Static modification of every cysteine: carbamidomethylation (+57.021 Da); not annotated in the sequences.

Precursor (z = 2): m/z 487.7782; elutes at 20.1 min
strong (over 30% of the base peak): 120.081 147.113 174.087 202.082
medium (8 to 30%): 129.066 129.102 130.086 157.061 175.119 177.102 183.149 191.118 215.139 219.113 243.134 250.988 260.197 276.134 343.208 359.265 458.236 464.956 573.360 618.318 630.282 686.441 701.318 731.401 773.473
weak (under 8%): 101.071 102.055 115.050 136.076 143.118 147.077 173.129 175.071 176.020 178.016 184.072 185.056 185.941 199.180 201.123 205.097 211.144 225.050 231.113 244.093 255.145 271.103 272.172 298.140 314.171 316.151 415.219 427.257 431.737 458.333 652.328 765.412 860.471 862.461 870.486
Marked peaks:
ion	m/z
a2	174.087
b2	202.082
y1	147.113
y1-H2O	129.102
y2	260.197
y7	773.473
y5	573.360
y1-NH3	130.086
y3	359.265
y6	686.441
y4	458.333
internal-DVV	314.171
internal-SLDV	415.219
b2-NH3	185.056
b3-H2O	271.103
b2-H2O	184.072
internal-SLD	316.151
internal-SLD-H2O	298.140
internal-LDVV	427.257
Top hit: NSSLDVVLK [0.99]
Modified residues: none | Theoretical neutral mass: 973.5444 Da | Error: -2.6 ppm | Matched intensity: 33% | Protein: Albumin-like (LOC121403141, A0A1L8HVA3) | Residues: 386-394 | Species: Xenopus laevis | Observed mass: 973.542 Da | Stretches of unproven order: N1-S2

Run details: Sample species: Xenopus laevis. Sample conditions: material: egg extract replicating chromatin; fraction: band 09. Peptides were generated by digestion with trypsin. The mass spectrometer used for acquisition was Orbitrap Fusion Lumos.